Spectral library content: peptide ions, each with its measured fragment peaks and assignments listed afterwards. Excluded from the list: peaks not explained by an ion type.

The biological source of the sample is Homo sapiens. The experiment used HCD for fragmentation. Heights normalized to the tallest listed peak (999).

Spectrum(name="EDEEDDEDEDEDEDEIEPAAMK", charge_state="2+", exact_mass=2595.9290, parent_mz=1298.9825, mz=np.array([147.113, 240.136, 241.084, 245.078, 259.093, 278.154, 342.096, 349.193, 356.110, 360.106, 374.122, 485.156, 489.151, 517.285, 600.183, 618.195, 628.316, 646.328, 715.209, 733.222, 759.414, 844.251, 862.267, 888.457, 959.289, 977.304, 1003.479, 1132.530, 1247.556, 1376.603, 1491.635, 1620.669, 1735.716]), intensity=np.array([38, 79, 79, 126, 77, 106, 36, 126, 138, 83, 84, 58, 85, 999, 97, 94, 154, 294, 89, 87, 99, 34, 69, 81, 34, 51, 93, 56, 141, 80, 131, 66, 112]), assignment=["y1", "int. PAA", "int. EE-H2O", "b2", "int. EE", "y2", "int. EDD-H2O", "y3", "b3-H2O", "int. EDD", "b3", "b4-H2O", "int. DEED", "y5", "b5-H2O", "b5", "y6-H2O", "y6", "b6-H2O", "b6", "y7", "b7-H2O", "b7", "y8", "b8-H2O", "b8", "y9", "y10", "y11", "y12", "y13", "y14", "y15"])
P(correct): 99%